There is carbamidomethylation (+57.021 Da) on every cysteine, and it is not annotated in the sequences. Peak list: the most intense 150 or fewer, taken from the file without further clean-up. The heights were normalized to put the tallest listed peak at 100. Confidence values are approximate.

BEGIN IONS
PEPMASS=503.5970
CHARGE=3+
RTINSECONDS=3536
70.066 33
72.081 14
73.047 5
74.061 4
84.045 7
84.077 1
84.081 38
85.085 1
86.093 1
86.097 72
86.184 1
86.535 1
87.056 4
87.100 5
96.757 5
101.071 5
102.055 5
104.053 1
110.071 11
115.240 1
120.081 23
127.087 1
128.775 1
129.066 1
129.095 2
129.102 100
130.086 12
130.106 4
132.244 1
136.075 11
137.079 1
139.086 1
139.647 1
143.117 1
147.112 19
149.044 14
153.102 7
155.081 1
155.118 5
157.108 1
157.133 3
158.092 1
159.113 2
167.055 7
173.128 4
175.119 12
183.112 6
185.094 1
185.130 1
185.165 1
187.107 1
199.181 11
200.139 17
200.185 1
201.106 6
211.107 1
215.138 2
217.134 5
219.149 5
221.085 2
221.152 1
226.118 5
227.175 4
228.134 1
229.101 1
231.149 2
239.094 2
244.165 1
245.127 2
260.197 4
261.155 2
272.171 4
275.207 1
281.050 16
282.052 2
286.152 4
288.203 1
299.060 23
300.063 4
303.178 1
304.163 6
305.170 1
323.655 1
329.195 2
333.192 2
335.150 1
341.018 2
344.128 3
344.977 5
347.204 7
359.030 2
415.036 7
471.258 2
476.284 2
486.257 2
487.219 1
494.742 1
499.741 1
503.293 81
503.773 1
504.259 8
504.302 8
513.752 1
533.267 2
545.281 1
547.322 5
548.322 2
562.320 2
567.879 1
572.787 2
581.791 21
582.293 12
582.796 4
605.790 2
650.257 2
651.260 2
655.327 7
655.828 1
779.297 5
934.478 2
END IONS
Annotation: 147.112 (y1 +K); 74.061 (y1++); 260.197 (y2 +I); 562.320 (y5 +QSS); 934.478 (y8 +DKE); 533.267 (y9++ +M); 655.327 (y11++ +FP); 200.139 (b2 +AK); 347.204 (b3 +F); 581.791 (b10++); 129.102 (y1-H2O); 130.086 (y1-NH3); 183.112 (b2-NH3); 329.195 (b3-H2O); 344.128 (internal PMD); 70.066 (imm P); 84.045 (imm E-H2O); 84.081 (imm K-NH3); 86.097 (imm L/I); 101.071 (imm Q); 102.055 (imm E); 104.053 (imm M); 120.081 (imm F); 85.085 (imm K-NH3 isotope); 130.106 (y1-H2O isotope); 582.293 (b10++ isotope); 582.796 (b10++ 2nd isotope); 655.828 (y11++ isotope)
Candidate: AKFPMDKEQSSIK, 99%
PTMs: none
Calculated monoisotopic mass: 1507.7705 Da
Precursor error: -0.9 ppm
Backbone bonds with an ion: 8 of 12
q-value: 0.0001
From protein: AP-2 complex subunit alpha (TRIADDRAFT_19420, B3RL03)
Residues: 850-862
Precursor neutral mass: 1507.769 Da
Residues whose order the peaks leave open: A1-K2, D6-E8, Q9-S10

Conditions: Species sampled: Trichoplax sp. H2. Sample details: material: whole animals. The digesting enzyme was trypsin. Which instrument and fragmentation? Q Exactive and HCD.